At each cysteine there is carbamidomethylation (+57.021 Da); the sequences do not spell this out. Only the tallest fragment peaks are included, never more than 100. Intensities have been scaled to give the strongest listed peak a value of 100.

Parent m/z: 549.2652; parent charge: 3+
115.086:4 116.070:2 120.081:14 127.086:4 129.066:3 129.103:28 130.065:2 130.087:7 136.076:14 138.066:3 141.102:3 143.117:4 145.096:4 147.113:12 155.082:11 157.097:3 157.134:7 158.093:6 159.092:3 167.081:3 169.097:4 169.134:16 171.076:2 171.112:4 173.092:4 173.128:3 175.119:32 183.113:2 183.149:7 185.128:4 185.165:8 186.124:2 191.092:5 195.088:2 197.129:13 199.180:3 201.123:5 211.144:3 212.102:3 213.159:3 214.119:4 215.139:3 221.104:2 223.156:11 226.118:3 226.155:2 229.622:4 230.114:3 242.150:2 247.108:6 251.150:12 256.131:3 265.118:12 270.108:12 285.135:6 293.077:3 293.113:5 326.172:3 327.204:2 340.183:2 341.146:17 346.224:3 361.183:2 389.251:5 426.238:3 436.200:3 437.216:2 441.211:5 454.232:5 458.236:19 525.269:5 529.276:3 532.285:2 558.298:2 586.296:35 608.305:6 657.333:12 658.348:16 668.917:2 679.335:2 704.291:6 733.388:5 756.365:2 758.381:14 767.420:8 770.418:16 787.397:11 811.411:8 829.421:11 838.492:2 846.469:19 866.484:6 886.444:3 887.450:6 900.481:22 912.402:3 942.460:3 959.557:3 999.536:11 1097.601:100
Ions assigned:
  175.119 y1
  361.183 y3
  458.236 y4
  229.622 y4++
  529.276 y5
  586.296 y6
  657.333 y7
  758.381 y8
  829.421 y9
  293.113 b2
  704.291 b7
  158.093 y1-NH3
  441.211 y4-NH3
  285.135 y6-NH3++
  811.411 y9-H2O
  265.118 a2
  212.102 int TAG-H2O
  226.118 int APG
  230.114 int TAG
  270.108 int PGD
  341.146 int APGD
  454.232 int PGDAI
  525.269 int PGDAIA
  136.076 Imm-Y
Peptide: EYAPGDAIATAGAPADR - 0.99
Mods: none
Chemical formula: C70H108N20O26
Backbone bonds with an ion: 10 of 16
Protein: Major membrane protein I (mmpI2, A0ABY3YUV1)
Residues the ladder does not order: E1-Y2, A3-A7, A15-D16

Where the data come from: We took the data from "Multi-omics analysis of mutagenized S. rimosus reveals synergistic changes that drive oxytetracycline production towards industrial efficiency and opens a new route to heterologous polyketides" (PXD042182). Source organism: Streptomyces rimosus subsp. rimosus. Enzyme: trypsin. Run on Q Exactive HF. Peaks come from MaxQuant's processed lists, in which most multiply charged fragments are given as 1+.